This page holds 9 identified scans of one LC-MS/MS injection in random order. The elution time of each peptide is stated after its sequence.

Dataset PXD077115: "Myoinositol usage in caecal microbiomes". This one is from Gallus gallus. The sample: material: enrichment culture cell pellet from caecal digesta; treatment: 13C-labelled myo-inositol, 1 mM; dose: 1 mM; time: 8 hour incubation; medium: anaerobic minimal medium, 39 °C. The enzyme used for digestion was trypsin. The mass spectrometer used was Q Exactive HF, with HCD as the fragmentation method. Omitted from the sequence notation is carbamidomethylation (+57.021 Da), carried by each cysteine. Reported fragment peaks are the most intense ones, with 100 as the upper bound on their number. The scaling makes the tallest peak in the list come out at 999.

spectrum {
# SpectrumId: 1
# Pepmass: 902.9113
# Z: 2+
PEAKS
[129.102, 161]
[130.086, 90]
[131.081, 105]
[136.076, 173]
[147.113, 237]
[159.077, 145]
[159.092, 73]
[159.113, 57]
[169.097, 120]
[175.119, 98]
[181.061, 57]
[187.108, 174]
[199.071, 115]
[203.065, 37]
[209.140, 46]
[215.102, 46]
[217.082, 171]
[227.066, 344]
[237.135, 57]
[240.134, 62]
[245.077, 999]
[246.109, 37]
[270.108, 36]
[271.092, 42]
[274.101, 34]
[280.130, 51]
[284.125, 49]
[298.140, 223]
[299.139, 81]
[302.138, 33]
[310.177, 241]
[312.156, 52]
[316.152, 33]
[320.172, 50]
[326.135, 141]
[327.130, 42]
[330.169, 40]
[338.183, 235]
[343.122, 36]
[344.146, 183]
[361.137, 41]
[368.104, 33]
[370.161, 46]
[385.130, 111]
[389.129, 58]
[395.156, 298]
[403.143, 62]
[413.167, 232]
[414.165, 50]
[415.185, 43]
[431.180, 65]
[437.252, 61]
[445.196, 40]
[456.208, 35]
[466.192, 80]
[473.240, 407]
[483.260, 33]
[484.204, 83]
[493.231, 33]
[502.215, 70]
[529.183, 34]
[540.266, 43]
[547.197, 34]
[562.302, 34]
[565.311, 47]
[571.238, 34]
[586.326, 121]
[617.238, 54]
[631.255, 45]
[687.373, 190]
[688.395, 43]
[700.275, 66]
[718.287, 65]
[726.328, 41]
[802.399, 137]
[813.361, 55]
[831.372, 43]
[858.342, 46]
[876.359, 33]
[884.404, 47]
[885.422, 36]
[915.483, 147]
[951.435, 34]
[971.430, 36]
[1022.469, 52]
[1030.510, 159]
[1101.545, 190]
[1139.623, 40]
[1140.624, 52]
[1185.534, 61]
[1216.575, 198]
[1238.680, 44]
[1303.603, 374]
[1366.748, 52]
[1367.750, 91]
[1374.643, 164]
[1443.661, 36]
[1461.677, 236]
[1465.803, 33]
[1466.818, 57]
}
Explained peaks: y1-H2O (129.10), y1-NH3 (130.09), internal-SA-CO (131.08), Imm-Y (136.08), y1 (147.11), internal-SA (159.08), internal-VS-CO (159.11), internal-VS-H2O (169.10), internal-VS (187.11), internal-SD (203.07), internal-DV (215.10), a2 (217.08), b2-H2O (227.07), b2 (245.08), internal-SAS (246.11), internal-DVS-H2O (284.13), internal-DVS (302.14), y2 (310.18), a3 (316.15), b3-H2O (326.14), b3 (344.15), internal-SASD (361.14), internal-SDAD (389.13), b4-H2O (413.17), internal-DADL (415.19), b4 (431.18), internal-DLDT (445.20), y3-NH3 (456.21), y3 (473.24), b5-H2O (484.20), internal-DTIY (493.23), b5 (502.22), b6-H2O (571.24), y4 (586.33), y5 (687.37), y6 (802.40), y7 (915.48), y8 (1030.51), y9 (1101.55), y10 (1216.58), y11 (1303.60), y12 (1374.64), y13-H2O (1443.66), y13 (1461.68)
Match: EDVSASDADLDTIYYK, probability 0.99
RT (min): 29.4

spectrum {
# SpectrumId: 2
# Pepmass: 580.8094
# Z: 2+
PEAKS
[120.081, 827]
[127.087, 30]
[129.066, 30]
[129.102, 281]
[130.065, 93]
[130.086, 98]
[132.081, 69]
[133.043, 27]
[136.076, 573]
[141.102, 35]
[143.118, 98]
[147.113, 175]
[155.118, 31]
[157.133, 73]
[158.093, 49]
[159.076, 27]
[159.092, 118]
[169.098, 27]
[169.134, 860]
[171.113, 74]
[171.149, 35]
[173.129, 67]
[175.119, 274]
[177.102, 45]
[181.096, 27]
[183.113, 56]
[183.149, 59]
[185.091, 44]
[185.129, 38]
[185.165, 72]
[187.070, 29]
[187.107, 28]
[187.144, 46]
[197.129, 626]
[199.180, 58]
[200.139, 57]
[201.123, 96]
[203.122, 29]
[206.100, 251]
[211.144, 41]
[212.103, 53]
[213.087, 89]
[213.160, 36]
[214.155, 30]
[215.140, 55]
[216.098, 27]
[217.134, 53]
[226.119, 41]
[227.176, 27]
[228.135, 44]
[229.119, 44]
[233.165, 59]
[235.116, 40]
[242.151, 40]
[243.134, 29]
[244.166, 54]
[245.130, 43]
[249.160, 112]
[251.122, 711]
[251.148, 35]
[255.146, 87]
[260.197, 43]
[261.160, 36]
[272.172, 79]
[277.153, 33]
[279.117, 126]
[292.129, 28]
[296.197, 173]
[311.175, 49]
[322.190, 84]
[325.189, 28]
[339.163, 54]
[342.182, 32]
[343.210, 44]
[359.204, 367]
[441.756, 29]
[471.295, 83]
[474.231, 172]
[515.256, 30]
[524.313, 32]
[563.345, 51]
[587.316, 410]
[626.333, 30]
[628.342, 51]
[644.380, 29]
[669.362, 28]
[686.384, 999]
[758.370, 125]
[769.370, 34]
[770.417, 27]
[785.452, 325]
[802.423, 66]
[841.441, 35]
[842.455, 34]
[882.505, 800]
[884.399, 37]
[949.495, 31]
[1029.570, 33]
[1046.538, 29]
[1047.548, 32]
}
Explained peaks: Imm-F (120.08), y1-NH3 (158.09), internal-PV-CO (169.13), y1 (175.12), internal-SP (185.09), internal-VL-CO (185.17), internal-PV (197.13), internal-LD-CO (201.12), internal-VL (213.16), internal-FP-CO (217.13), internal-LD (229.12), internal-FP (245.13), a2 (251.12), y2-NH3 (255.15), y2 (272.17), b2 (279.12), internal-PVV (296.20), y3-NH3 (342.18), y3 (359.20), y8++ (441.76), y4 (474.23), y5 (587.32), y6-NH3 (669.36), y6 (686.38), y7 (785.45), b7 (802.42), y8 (882.51), y9 (1029.57)
Match: MFPVVLDSPR, probability 0.99
RT (min): 33.8

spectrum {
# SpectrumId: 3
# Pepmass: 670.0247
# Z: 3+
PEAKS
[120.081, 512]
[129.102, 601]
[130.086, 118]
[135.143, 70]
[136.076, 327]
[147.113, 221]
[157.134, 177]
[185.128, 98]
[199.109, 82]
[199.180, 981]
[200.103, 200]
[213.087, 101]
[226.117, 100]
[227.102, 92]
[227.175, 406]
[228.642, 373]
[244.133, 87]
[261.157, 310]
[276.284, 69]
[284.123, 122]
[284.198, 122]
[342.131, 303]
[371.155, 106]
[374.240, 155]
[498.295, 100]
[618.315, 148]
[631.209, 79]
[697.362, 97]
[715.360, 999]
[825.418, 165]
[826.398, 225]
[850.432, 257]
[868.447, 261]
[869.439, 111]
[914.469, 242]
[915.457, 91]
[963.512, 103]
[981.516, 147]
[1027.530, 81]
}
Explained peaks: y1-H2O (129.10), y1-NH3 (130.09), y1 (147.11), internal-LA-CO (157.13), internal-LA (185.13), internal-PE-CO (199.11), a2 (199.18), internal-AQ (200.10), internal-DP (213.09), internal-QP (226.12), internal-PE (227.10), b2 (227.18), y2-NH3 (244.13), y2 (261.16), internal-PEG (284.12), b3 (284.20), internal-DPE (342.13), internal-PEGS (371.16), y3 (374.24), b5 (498.30), y5 (618.32), y6-H2O (697.36), y6 (715.36), y7-H2O (825.42), y7-NH3 (826.40), b9-H2O (850.43), b9 (868.45), y8 (914.47), b10-H2O (963.51), b10 (981.52), y9 (1027.53)
Match: IIGVDPEGSILAQPDELNK, probability 0.99
RT (min): 35.4

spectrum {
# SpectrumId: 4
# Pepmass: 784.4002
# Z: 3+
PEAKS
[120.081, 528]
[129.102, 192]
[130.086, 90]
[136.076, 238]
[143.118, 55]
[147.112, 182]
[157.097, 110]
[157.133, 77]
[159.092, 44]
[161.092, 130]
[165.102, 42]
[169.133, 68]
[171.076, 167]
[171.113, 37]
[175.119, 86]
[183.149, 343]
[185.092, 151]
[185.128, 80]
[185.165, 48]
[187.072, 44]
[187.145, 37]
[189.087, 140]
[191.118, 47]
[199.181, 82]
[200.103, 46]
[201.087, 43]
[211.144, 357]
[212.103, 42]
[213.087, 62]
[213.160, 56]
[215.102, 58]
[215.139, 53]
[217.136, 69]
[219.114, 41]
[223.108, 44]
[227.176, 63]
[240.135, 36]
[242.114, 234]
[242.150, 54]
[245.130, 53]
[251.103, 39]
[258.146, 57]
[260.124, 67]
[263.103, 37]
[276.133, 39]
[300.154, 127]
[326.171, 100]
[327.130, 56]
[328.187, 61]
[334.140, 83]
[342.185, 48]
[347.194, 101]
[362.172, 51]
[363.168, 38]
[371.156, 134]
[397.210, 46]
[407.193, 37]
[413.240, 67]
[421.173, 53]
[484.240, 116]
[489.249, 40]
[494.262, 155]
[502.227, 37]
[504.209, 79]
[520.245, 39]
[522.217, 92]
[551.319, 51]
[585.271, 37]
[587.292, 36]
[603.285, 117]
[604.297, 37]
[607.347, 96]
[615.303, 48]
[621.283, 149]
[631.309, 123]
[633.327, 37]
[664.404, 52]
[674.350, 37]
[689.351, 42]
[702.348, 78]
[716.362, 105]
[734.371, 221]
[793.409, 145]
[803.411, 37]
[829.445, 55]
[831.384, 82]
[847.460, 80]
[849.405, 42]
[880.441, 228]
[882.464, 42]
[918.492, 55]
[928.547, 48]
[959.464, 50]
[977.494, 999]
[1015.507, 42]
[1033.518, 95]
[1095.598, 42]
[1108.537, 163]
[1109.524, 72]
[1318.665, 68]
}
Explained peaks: Imm-F (120.08), y1-H2O (129.10), y1-NH3 (130.09), y1 (147.11), internal-PS-CO (157.10), internal-LA-CO (157.13), a2 (161.09), b2-H2O (171.08), internal-PL-CO (183.15), internal-PS (185.09), internal-LA (185.13), internal-VL-CO (185.17), internal-AD (187.07), b2 (189.09), internal-AF-CO (191.12), internal-LL-CO (199.18), internal-AE (201.09), internal-PL (211.14), internal-DP (213.09), internal-VL (213.16), internal-DV (215.10), internal-LM-CO (217.14), internal-AF (219.11), internal-LL (227.18), b3-H2O (242.11), internal-LM (245.13), y2-H2O (258.15), b3 (260.12), internal-FD (263.10), internal-LAD (300.15), internal-DPL (326.17), internal-DVL (328.19), internal-AFD (334.14), internal-PLM (342.19), y3 (347.19), internal-FDV (362.17), internal-PSGE (371.16), y7++ (397.21), b4 (407.19), internal-LLAD (413.24), internal-SAFD (421.17), internal-PSGEL (484.24), y9++ (489.25), y4 (494.26), b5-H2O (504.21), b5 (522.22), b6-H2O (603.29), y5 (607.35), b6 (621.28), internal-PSGELF (631.31), b7-H2O (716.36), b7 (734.37), y7 (793.41), b8-H2O (829.45), b8 (847.46), y8 (880.44), b9 (918.49), y9 (977.49), b10-H2O (1015.51), b10 (1033.52), y10 (1108.54), y12 (1318.67)
Match: TSAFDVLLADPLMPSGELFAEK, probability 0.99
RT (min): 49.2

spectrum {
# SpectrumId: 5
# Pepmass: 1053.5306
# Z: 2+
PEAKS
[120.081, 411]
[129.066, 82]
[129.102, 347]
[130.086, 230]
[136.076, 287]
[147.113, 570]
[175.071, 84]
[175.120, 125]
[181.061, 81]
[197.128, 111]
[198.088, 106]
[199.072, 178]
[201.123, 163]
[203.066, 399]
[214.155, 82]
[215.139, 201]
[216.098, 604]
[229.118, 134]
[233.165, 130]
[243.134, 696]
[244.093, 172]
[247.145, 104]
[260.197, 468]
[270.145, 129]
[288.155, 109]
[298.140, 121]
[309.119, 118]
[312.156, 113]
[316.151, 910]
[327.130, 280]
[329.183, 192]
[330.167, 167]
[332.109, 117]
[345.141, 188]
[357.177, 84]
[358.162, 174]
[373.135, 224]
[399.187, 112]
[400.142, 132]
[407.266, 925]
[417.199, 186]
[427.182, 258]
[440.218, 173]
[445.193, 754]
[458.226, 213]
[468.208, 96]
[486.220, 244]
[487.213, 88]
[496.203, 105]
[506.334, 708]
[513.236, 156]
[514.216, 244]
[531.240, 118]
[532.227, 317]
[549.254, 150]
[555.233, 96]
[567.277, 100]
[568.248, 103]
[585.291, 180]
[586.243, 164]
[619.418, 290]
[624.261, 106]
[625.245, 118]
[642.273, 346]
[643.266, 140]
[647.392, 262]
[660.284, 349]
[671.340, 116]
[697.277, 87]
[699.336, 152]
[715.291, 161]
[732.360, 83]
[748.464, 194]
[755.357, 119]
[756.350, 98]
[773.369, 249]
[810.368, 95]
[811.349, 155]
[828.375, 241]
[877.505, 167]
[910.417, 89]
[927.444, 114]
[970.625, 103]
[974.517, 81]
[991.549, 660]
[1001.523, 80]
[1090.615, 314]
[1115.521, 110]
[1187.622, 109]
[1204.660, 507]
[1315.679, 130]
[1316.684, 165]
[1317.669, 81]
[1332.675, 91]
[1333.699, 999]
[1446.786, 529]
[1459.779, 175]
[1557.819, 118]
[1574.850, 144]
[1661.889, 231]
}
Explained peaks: Imm-F (120.08), y1-H2O (129.10), y1-NH3 (130.09), y1 (147.11), a2 (175.07), internal-SQ-H2O (198.09), internal-DL-CO (201.12), b2 (203.07), internal-LE-CO (215.14), internal-SQ (216.10), internal-DL (229.12), internal-LE (243.13), internal-EN (244.09), internal-VF (247.15), y2 (260.20), a3 (288.16), b3-H2O (298.14), internal-LES-H2O (312.16), b3 (316.15), internal-ESQ-H2O (327.13), internal-SQI (329.18), internal-LES (330.17), internal-ESQ (345.14), internal-IEN (357.18), internal-DLE (358.16), internal-NEE (373.14), y3 (407.27), a4 (417.20), b4-H2O (427.18), b4 (445.19), internal-LESQ (458.23), internal-NEEI (486.22), y4 (506.33), b5-H2O (514.22), b5 (532.23), y5 (619.42), b6-H2O (642.27), b6 (660.28), y6 (748.46), b7-H2O (755.36), b7 (773.37), y7 (877.51), y8-NH3 (974.52), y8 (991.55), y9 (1090.62), b10 (1115.52), y10-NH3 (1187.62), y10 (1204.66), y11-H2O (1315.68), y11-NH3 (1316.68), y11 (1333.70), y12 (1446.79), y13-NH3 (1557.82), y13 (1574.85), y14 (1661.89)
Match: SDLESQIENVNEEIVFLK, probability 0.99
RT (min): 43.6

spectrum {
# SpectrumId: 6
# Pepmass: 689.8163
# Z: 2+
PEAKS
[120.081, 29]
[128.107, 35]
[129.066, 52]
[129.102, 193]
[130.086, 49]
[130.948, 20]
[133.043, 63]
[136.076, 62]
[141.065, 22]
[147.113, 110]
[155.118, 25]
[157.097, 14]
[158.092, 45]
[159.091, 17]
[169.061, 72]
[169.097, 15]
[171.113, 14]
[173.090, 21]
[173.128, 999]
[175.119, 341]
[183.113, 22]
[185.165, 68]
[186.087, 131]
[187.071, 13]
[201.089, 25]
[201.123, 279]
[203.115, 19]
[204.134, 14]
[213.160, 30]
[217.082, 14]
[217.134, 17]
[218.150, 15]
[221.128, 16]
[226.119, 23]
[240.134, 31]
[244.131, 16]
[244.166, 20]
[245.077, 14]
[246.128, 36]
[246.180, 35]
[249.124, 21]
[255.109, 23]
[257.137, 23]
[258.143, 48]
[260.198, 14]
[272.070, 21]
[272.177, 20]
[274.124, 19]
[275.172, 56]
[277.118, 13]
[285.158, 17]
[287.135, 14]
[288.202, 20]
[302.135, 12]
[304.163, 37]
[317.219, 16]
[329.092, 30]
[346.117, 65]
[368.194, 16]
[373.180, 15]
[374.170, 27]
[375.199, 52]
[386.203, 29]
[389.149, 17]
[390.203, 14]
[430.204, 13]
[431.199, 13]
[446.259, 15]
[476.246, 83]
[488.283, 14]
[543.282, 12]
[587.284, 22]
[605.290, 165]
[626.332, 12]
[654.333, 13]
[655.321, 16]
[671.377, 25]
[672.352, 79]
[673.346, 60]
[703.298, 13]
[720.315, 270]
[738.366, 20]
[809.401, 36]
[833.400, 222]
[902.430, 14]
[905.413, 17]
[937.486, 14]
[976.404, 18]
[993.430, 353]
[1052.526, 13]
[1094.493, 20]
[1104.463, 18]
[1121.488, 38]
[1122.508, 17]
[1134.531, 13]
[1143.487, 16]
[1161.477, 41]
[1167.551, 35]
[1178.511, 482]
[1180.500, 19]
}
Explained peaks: internal-VG-CO (129.10), Imm-C(cam) (133.04), internal-VG (157.10), y1-NH3 (158.09), internal-TA (173.09), a2 (173.13), y1 (175.12), b2-H2O (183.11), internal-GQ (186.09), internal-AE (201.09), b2 (201.12), internal-DE-CO (217.08), b3-H2O (240.13), internal-DE (245.08), internal-CL-CO (246.13), b3 (258.14), internal-CL (274.12), internal-VGQ (285.16), y2-NH3 (287.14), internal-ETA (302.14), y2 (304.16), internal-GQC (346.12), b4-H2O (368.19), y3 (375.20), b4 (386.20), internal-CLD (389.15), y4 (476.25), y5-H2O (587.28), y5 (605.29), y6 (720.32), y7 (833.40), y8-NH3 (976.40), y8 (993.43), y9-NH3 (1104.46), y9 (1121.49), y10-NH3 (1161.48), y10 (1178.51)
Match: TVGQCLDETAER, probability 0.99
RT (min): 17.7

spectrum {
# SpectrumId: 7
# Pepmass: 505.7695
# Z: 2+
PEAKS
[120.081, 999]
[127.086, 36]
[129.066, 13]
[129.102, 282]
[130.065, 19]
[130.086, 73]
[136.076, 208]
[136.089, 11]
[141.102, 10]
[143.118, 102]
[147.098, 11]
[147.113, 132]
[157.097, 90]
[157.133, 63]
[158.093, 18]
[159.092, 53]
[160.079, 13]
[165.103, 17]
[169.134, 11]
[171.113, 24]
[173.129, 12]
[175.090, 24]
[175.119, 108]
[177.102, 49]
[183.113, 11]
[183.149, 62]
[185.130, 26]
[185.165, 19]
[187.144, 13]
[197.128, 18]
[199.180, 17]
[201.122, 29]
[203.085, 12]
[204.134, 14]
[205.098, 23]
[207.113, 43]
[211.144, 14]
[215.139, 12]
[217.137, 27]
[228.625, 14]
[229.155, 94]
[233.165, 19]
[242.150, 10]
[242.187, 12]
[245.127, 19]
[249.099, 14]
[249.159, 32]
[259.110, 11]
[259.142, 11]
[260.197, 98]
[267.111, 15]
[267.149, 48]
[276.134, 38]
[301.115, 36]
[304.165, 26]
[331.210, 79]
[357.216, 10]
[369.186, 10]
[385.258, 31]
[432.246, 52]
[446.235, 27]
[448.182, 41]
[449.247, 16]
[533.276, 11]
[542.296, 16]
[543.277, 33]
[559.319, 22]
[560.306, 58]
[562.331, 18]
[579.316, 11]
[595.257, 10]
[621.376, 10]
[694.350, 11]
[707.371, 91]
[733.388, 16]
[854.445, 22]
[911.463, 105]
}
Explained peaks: Imm-F (120.08), a2 (129.10), y1-NH3 (130.09), y1 (147.11), b2 (157.10), internal-GF-CO (177.10), internal-GF (205.10), y2-H2O (242.19), y2 (260.20), internal-FQ (276.13), internal-QGD (301.12), b3 (304.17), y3-H2O (357.22), y4 (432.25), internal-FQGD (448.18), y5-H2O (542.30), y5-NH3 (543.28), y5 (560.31), y6 (707.37), y7 (854.45), y8 (911.46)
Match: VGFFQGDIK, probability 0.99
RT (min): 29.9

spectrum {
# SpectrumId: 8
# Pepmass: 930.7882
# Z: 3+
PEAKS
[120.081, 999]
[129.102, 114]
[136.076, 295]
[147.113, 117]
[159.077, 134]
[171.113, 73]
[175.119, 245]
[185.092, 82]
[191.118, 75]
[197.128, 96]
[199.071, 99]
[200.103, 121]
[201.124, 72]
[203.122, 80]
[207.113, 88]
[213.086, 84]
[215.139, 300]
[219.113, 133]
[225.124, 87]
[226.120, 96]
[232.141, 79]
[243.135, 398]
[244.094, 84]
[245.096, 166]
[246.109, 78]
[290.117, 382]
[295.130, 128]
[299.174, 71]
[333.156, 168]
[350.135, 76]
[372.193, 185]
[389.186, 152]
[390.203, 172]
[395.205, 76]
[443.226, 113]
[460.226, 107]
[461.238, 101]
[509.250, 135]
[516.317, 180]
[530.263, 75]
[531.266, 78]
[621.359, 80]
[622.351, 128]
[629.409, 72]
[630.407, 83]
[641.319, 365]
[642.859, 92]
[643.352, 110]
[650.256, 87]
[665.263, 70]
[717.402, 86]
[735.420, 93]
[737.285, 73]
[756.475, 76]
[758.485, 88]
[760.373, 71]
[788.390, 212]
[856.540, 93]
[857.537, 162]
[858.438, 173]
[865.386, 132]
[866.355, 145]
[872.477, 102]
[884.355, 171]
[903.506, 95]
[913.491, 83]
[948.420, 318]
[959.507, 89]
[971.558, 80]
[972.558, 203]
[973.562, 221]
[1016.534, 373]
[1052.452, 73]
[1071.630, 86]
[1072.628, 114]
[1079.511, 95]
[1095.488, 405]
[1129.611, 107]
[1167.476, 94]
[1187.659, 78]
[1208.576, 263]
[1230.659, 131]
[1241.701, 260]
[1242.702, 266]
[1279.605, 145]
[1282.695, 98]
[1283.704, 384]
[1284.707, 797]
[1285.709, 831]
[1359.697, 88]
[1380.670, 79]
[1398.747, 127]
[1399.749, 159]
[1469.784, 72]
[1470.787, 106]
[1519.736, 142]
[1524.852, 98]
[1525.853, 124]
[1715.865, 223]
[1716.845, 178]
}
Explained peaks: Imm-Y (136.08), b2 (159.08), y1 (175.12), y2 (232.14), b3 (290.12), b4 (389.19), y3 (395.21), b5 (460.23), y4 (509.25), y6 (735.42), y13++ (760.37), y15++ (858.44), y7 (872.48), y8 (959.51), y9 (1016.53), y10 (1129.61), y11 (1230.66), y12 (1359.70), y13 (1519.74), y15 (1715.87)
Match: SAMVAQLDGTTPVCETIGSHLLNYGR, probability 0.99
RT (min): 38.3

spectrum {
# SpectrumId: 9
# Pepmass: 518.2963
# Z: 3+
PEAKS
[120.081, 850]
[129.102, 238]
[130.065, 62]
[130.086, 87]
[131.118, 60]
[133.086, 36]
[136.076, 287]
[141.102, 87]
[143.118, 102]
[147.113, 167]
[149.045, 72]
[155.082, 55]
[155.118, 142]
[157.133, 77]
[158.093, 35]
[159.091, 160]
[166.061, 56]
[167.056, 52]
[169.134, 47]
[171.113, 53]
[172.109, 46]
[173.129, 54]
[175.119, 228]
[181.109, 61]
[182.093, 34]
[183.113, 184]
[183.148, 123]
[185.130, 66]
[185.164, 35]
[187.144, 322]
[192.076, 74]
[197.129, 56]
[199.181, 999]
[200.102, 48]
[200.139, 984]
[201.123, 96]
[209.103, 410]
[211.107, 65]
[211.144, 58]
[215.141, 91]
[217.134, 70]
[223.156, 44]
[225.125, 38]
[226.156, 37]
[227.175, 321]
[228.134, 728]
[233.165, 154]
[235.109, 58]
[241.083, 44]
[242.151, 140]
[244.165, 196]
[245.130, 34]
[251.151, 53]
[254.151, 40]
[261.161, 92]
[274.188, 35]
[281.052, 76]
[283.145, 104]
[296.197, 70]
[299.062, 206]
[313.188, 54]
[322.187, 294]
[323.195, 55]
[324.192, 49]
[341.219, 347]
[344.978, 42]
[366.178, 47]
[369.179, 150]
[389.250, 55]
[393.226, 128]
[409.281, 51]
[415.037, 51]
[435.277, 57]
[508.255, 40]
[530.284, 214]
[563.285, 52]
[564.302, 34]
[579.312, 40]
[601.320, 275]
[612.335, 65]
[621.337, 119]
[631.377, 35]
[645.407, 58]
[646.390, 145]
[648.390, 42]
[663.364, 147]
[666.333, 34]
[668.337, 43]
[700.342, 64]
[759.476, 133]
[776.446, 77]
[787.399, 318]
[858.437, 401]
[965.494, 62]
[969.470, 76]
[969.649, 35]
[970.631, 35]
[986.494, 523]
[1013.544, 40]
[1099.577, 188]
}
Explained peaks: Imm-F (120.08), y1-NH3 (158.09), Imm-W (159.09), y1 (175.12), a2 (199.18), b2 (227.18), internal-IQA (313.19), y2 (322.19), b3-NH3 (324.19), b3 (341.22), y3 (393.23), y4 (530.28), y5 (601.32), y6 (787.40), y7 (858.44), y8-NH3 (969.47), y8 (986.49), y9 (1099.58)
Match: ILNLIQAWAHAFR, probability 0.99
RT (min): 47.1